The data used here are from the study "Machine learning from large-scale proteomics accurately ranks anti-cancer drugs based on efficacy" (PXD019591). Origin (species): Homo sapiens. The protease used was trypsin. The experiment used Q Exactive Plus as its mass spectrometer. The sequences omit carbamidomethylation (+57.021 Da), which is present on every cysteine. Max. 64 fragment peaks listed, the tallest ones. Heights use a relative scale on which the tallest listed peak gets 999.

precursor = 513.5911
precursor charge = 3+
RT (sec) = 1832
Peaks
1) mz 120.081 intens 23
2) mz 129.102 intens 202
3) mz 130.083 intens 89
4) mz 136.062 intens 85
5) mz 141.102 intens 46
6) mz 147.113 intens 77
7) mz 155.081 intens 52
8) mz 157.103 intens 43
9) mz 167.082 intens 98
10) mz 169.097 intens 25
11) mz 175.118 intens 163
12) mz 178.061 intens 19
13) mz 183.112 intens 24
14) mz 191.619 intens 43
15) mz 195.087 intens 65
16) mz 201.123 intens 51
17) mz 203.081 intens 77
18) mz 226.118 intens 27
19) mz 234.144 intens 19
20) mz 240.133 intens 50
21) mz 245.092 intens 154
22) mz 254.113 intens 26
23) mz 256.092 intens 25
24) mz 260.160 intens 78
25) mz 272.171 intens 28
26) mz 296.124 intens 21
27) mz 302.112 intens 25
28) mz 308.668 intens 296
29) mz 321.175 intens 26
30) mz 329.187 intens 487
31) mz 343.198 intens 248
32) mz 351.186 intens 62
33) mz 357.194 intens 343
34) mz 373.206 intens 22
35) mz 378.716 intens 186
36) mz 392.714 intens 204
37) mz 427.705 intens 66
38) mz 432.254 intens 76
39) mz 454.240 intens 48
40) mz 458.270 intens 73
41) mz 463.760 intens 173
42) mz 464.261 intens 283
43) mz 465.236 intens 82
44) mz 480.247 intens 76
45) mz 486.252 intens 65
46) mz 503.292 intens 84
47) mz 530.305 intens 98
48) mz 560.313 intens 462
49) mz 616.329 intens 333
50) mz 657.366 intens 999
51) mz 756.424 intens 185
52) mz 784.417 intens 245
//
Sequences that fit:
- GHRPVS[Phospho]PAPGASGLR: very strong
Molecular formula: C62H104N23O21P | Precursor error: -0.0 ppm | Share of listed intensity explained: 58% | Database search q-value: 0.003 | Organism: Homo sapiens | Precursor neutral mass: 1537.751 Da | Residues the ladder does not order: G1-H2, P4-A8, S12-L14
Fragment annotation: 657.366 (y(7)); 329.187 (y(7)(2+)); 560.313 (y(6)); 357.194 (b(7)-H3PO4(2+)); 616.329 (b(6)-H3PO4); 308.668 (b(6)-H3PO4(2+)); 784.417 (b(8)-H3PO4); 392.714 (b(8)-H3PO4(2+)); 175.118 (y(1)); 503.292 (y(5)); 432.254 (y(4)); 195.087 (b(2)); 351.186 (b(3)); 155.081 (PG internal); 141.102 (PA-CO internal); 226.118 (APG internal); 169.097 (PA internal)